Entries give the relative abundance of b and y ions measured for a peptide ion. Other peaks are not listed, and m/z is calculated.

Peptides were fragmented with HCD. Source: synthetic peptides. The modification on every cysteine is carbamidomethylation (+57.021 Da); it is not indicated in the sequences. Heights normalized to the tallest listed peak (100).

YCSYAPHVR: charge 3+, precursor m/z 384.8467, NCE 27
175.119	10	y1
206.127	7	y3^2
254.653	37	y4^2
274.187	10	y2
290.172	16	y5^2
324.101	9	b2
371.703	6	y6^2
411.133	15	b3
411.246	14	y3
415.219	14	y7^2
495.235	12	y8^2
508.299	100	y4
579.336	51	y5
742.399	25	y6
829.432	9	y7

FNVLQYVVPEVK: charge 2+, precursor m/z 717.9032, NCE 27
147.113	4	y1
246.181	12	y2
262.119	95	b2
361.187	71	b3
472.277	100	y4
474.271	13	b4
481.271	2	y8^2
537.813	1	y9^2
571.345	25	y5
587.348	1	y10^2
602.330	9	b5
670.413	26	y6
765.393	8	b6
833.477	59	y7
864.461	8	b7
961.535	57	y8
963.530	7	b8
1074.619	51	y9
1173.688	18	y10
1287.731	1	y11
1288.694	1	b11

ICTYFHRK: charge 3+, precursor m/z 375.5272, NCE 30
147.113	5	y1
220.640	6	y3^2
274.122	5	b2
294.174	20	y4^2
303.214	23	y2
375.170	2	b3
375.706	23	y5^2
426.230	28	y6^2
440.273	64	y3
506.245	58	y7^2
587.341	100	y4
750.405	80	y5
851.452	19	y6

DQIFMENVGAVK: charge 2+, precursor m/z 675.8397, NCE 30
147.113	12	y1
244.093	100	b2
246.181	7	y2
317.218	3	y3
357.177	23	b3
374.240	17	y4
473.308	3	y5
587.351	12	y6
716.394	17	y7
847.434	39	y8
994.503	72	y9
1107.587	24	y10

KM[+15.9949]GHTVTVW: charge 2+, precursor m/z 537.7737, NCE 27
205.097	100	y1
276.138	3	b2
286.136	4	b5^2
304.166	36	y2
335.671	11	b6^2
386.195	57	b7^2
405.213	6	y3
435.729	42	b8^2
470.218	6	b4
571.266	5	b5
670.334	27	b6
771.382	36	b7
799.410	3	y7
870.450	59	b8
946.445	3	y8

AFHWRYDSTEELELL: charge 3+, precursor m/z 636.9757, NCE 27
132.102	33	y1
245.186	29	y2
356.172	7	b3
542.251	1	b4
582.765	2	b9^2
647.286	15	b10^2
711.807	100	b11^2
768.349	45	b12^2
832.871	83	b13^2
889.413	5	b14^2
976.442	3	b7
1063.474	2	b8
1164.522	1	b9
1293.565	3	b10
1422.607	6	b11

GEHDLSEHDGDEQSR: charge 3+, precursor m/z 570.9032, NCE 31
175.119	8	y1
187.071	11	b2
324.130	26	b3
390.210	8	y3
453.191	34	b8^2
472.197	52	y8^2
510.704	41	b9^2
519.252	26	y4
536.718	10	y9^2
539.215	9	b10^2
552.241	15	b5
580.234	28	y10^2
596.729	16	b11^2
634.279	10	y5
636.776	40	y11^2
639.273	7	b6
691.301	63	y6
694.290	100	y12^2
762.819	50	y13^2
768.316	31	b7
806.328	85	y7

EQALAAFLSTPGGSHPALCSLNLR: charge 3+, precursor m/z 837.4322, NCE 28
175.119	24	y1
258.108	24	b2
329.146	29	b3
442.230	12	b4
513.267	11	b5
522.287	9	y9^2
584.304	17	b6
691.354	12	y13^2
739.880	95	y14^2
790.404	37	y15^2
818.410	19	b17^2
833.920	84	y16^2
890.462	71	y17^2
963.996	100	y18^2
999.515	84	y19^2
1035.033	73	y20^2
1043.567	29	y9
1091.576	16	y21^2
1127.094	36	y22^2
1478.753	28	y14

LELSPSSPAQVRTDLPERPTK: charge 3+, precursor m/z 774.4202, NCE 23
147.113	1	y1
243.134	34	b2
356.218	12	b3
420.751	1	y7^2
443.250	14	b4
501.314	1	y4
606.838	1	y10^2
627.335	23	b6
714.367	1	b7
720.402	1	y12^2
727.410	1	y6
741.383	1	b14^2
804.447	8	y14^2
840.494	3	y7
847.963	4	y15^2
891.479	4	y16^2
940.005	100	y17^2
983.521	39	y18^2
1040.063	33	y19^2
1104.585	2	y20^2

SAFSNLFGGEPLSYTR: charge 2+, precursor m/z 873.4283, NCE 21
159.076	2	b2
175.119	5	y1
276.167	12	y2
306.145	8	b3
393.177	6	b4
439.230	12	y3
507.220	8	b5
526.262	17	y4
563.780	1	y10^2
620.304	41	b6
639.346	1	y5
677.344	3	y12^2
720.859	8	y13^2
736.399	73	y6
767.372	17	b7
794.394	17	y14^2
824.394	6	b8
829.912	1	y15^2
865.441	22	y7
881.415	4	b9
922.463	26	y8
979.484	100	y9
1010.458	21	b10
1107.510	1	b11
1126.553	95	y10
1220.595	6	b12
1239.637	16	y11
1307.627	3	b13
1353.680	8	y12
1440.712	7	y13
1470.690	2	b14
1571.738	2	b15
1587.780	1	y14

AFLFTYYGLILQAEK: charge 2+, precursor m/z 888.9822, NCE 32
147.113	6	y1
219.113	100	b2
276.155	6	y2
332.197	51	b3
347.193	19	y3
475.251	24	y4
479.265	6	b4
588.335	41	y5
701.419	21	y6
743.376	2	b6
814.503	12	y7
871.525	61	y8
906.440	1	b7
963.461	1	b8
1034.588	62	y9
1076.545	1	b9
1197.651	40	y10
1298.699	45	y11
1445.767	25	y12
1558.852	5	y13

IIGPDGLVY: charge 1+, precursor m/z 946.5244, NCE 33
182.081	3	y1
227.175	13	b2
281.150	12	y2
284.197	21	b3
381.250	1	b4
451.255	8	y4
496.277	14	b5
553.298	100	b6
663.335	17	y6
666.382	27	b7
720.356	21	y7
765.451	8	b8
833.440	3	y8

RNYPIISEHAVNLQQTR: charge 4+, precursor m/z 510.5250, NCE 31
175.119	9	y1
266.137	10	b4^2
271.151	6	b2
276.167	12	y2
323.188	1	y5^2
404.225	53	y3
434.215	100	b3
531.267	2	b4
532.284	30	y4
533.791	13	y9^2
555.788	24	b9^2
591.307	36	b10^2
640.841	24	b11^2
641.829	20	y11^2
644.352	41	b5
645.368	21	y5
697.862	57	b12^2
698.371	72	y12^2
754.404	12	b13^2
754.913	11	y13^2
757.436	5	b6
759.411	11	y6
818.434	2	b14^2
858.479	12	y7
929.516	15	y8
973.510	10	b8
1110.569	1	b9

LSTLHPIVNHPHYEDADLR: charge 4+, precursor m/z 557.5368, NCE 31
175.119	17	y1
201.123	13	b2
288.203	100	y2
441.204	1	y7^2
474.267	9	y4
509.733	9	y8^2
552.314	5	b5
556.814	1	b10^2
559.278	13	y14^3
585.293	2	b15^3
589.294	6	y5
604.964	22	y15^3
626.789	2	y10^2
642.659	3	y16^3
673.870	2	b12^2
676.341	10	y17^3
683.810	7	y11^2
705.352	42	y18^3
718.337	7	y6
733.345	8	y12^2
789.887	6	y13^2
838.413	88	y14^2
877.436	2	b15^2
881.400	15	y7
906.942	5	y15^2
1018.459	4	y8
1115.512	15	y9
1252.571	2	y10